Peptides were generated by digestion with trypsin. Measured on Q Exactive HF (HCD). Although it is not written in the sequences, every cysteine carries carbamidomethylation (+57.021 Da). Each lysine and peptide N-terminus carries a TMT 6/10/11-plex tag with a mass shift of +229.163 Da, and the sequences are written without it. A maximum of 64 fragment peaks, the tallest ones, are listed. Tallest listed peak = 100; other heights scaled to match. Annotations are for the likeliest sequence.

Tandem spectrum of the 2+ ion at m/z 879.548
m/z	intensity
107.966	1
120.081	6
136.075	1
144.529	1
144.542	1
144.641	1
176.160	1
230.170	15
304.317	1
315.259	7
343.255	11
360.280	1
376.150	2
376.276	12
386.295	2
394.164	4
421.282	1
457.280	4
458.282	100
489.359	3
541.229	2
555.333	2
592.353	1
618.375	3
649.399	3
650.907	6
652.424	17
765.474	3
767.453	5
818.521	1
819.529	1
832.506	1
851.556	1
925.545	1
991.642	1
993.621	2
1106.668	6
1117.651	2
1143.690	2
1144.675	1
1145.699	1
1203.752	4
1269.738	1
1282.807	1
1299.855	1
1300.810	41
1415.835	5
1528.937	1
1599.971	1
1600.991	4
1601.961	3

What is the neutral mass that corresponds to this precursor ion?
M = (m/z − 1.00728) × 2 = 1757.081 Da.

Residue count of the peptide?
It contains 11 residues.

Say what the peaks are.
{"Imm-Y": 136.075, "intact tag": 230.170, "a(1)": 315.259, "b(1)": 343.255, "y(1)": 376.276, "int. PPLI": 421.282, "b(2)": 458.282, "y(2)": 489.359, "b(3)": 555.333, "y(9)^2+": 650.907, "y(3)": 652.424, "b(5)": 765.474, "y(4)": 767.453, "b(7)": 991.642, "y(6)": 993.621, "b(8)": 1106.668, "y(8)": 1203.752, "b(9)": 1269.738, "y(9)-H2O": 1282.807, "y(9)": 1300.810, "y(10)": 1415.835}

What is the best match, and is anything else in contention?
IDPPLIIDYLK
Chance of being right: 99%
Other possibilities: -